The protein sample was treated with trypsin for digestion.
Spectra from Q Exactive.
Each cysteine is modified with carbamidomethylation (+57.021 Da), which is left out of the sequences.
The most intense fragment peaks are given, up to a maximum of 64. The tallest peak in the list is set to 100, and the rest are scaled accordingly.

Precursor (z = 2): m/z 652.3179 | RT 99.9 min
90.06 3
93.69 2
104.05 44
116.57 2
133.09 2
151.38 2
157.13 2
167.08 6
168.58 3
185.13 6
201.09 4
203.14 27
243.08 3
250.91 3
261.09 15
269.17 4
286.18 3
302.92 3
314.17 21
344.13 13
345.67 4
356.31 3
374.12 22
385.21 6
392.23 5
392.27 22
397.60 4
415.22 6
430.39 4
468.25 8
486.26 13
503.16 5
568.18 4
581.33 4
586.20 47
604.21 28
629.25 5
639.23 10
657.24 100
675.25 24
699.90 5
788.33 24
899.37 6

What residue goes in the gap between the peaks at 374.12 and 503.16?
A gap of 129.04 fits glutamate (E), residue mass 129.04.

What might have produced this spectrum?
(pyro)-QMMETALEAIIA
Confidence: confident
Competing matches: -

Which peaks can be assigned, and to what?
- 90.06: y1+
- 104.05: M immonium
- 185.13: y2-H2O+
- 201.09: int. EA
- 203.14: y2+
- 243.08: b2+
- 261.09: int. ME
- 286.18: int. TAL
- 314.17: int. ALE
- 374.12: b3+
- 385.21: int. ALEA
- 415.22: int. ETAL
- 503.16: b4+
- 586.20: b5-H2O+
- 604.21: b5+
- 657.24: b6-H2O+
- 675.25: b6+
- 788.33: b7+
- 899.37: b8-H2O+